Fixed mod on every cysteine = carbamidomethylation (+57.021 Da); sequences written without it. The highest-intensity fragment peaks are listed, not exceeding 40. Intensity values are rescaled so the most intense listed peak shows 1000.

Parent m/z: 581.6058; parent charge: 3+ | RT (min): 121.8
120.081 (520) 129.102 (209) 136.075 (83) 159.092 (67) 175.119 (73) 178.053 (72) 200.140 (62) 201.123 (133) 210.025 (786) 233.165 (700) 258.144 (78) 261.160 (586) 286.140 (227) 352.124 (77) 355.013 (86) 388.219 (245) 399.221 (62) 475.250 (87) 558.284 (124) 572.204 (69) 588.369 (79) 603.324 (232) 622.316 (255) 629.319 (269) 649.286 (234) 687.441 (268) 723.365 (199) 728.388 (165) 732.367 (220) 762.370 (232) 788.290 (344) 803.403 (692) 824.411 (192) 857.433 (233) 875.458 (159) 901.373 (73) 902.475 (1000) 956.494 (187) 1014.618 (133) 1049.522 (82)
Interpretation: [Acetyl]-GDHYGFSLTTFSPSGK (confidence 90%)
Formula: C79H111N19O26
Calculated monoisotopic mass: 1741.7948 Da
Cleavages seen: 7 of 15
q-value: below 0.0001
Source protein: Proteasome subunit alpha type-2 (pas-2, Q27488)
Protein's organism: Caenorhabditis elegans
Annotation:
y4 388.219
y5 475.250
y6 622.316
y7 723.365
y8 824.411
b3 352.124
b5 572.204
y1-H2O 129.102
b7-H2O 788.290
b8-H2O 901.373
imm. F 120.081
imm. Y 136.075

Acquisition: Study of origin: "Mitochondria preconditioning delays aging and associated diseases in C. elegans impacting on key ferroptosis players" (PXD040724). Biological source: Caenorhabditis elegans. The sample: material: whole worms; extract: tryptic digest of worm lysate. Digestion enzyme: trypsin. Note that the instrument was Q Exactive.